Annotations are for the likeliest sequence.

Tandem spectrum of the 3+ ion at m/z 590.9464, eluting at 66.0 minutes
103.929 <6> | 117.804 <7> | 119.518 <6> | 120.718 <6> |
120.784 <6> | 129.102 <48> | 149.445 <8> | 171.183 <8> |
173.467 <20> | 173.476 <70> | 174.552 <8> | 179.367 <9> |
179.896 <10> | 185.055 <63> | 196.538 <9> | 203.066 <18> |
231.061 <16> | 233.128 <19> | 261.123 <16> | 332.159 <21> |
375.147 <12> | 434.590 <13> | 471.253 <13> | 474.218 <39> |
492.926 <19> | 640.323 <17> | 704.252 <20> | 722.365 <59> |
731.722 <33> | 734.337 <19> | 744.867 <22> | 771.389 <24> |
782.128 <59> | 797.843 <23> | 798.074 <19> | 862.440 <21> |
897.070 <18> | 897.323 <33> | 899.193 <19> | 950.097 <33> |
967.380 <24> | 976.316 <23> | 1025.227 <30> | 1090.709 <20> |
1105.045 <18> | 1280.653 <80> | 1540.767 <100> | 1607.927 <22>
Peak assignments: 474.218 y4; 734.337 y6; 862.440 y7; 1280.653 y11; 722.365 y12^2; 1540.767 y13; 231.061 b2; 203.066 a2; 332.159 int. PYA
What it could be:
- DDPYATFVKM[Oxidation]LPDKD | 90%
Modified residues: oxidation on M10
Chemical formula: C79H119N17O27S
Calculated monoisotopic mass: 1769.8182 Da
Precursor mass error: -0.5 ppm
Share of listed intensity explained: 31%
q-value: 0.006
Neutral mass: 1769.817 Da
Stretches of unproven order: A5-V8, M10-L11, P12-D15

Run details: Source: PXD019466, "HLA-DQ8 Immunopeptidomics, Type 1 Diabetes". Sample source (organism): Homo sapiens. Protease treatment was omitted before the peptides were measured. Run on Orbitrap Fusion.